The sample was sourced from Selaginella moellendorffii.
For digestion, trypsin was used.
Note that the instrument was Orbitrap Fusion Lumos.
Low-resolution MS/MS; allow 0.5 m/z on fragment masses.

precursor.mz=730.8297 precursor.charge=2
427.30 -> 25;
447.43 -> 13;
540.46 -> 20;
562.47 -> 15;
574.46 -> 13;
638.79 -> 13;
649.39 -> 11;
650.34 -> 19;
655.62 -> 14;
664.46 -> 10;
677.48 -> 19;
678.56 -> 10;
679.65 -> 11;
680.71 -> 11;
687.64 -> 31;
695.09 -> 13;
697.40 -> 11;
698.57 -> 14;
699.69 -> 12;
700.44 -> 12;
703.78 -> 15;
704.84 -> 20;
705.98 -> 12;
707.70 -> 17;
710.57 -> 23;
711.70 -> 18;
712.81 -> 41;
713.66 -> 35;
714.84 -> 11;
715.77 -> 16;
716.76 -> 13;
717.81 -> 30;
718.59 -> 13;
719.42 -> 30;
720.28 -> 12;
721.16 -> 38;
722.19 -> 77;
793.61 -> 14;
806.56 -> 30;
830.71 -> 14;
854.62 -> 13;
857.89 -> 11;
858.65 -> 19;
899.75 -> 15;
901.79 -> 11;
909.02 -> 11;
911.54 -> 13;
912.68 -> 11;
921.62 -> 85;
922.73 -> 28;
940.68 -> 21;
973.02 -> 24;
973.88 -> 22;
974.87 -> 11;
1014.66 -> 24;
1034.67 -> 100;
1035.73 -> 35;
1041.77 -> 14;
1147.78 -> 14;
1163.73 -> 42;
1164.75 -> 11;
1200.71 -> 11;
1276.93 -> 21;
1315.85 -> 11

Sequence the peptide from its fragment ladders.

The uncharged mass of the precursor at m/z 730.8297 (2+) is 1459.645 Da.

The y ladder begins at 19.018 (water plus a proton) and is read from the C-terminus:
y? 447.43: +428.41 = a gap, left open
y? 562.47: +115.04 = D
y? 677.48: +115.01 = D
y? 806.56: +129.08 = E
y? 921.62: +115.06 = D
y? 1034.67: +113.05 = L/I
y? 1163.73: +129.06 = E
y? 1276.93: +113.20 = L/I
MH+ minus the last y ion: 183.72 = a mass that would fit A + L/I, or P + S

Start at 1.007 (a proton) and follow the b series from the N-terminus:
b? 427.30: +426.29 = a gap, left open
b? 540.46: +113.16 = L/I
b? 655.62: +115.16 = D
b? 899.75: +244.13 = a mass that would fit D + E, or F + P, or L/I + M, or M(+15.99) + P
b? 1014.66: +114.91 = D
b? 1200.71: +186.05 = W
MH+ - H2O - last b ion: 241.93 = a mass that would fit E + L/I, or K/Q + N

These steps get as far as [gap 183.72]LELDEDDW[gap 241.93], leaving the gaps open. I and L are not distinguished.

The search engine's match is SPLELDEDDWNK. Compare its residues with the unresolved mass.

SP weighs 184.085, for the gap of 183.72.
NK weighs 242.138, for the gap of 241.93.
The whole peptide comes to 1459.647 Da, against 1459.645 measured.

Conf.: very high, 99%
Annotation: b4+ (427.30), y3+ (447.43), b5+ (540.46), y4+ (562.47), b6+ (655.62), y5+ (677.48), y5+ 13C (678.56), y11++ (687.64), precursor-H2O++ (722.19), y6+ (806.56), b8+ (899.75), y7+ (921.62), y7+ 13C (922.73), b9+ (1014.66), y8+ (1034.67), y8+ 13C (1035.73), y9+ (1163.73), y9+ 13C (1164.75), b10+ (1200.71), y10+ (1276.93)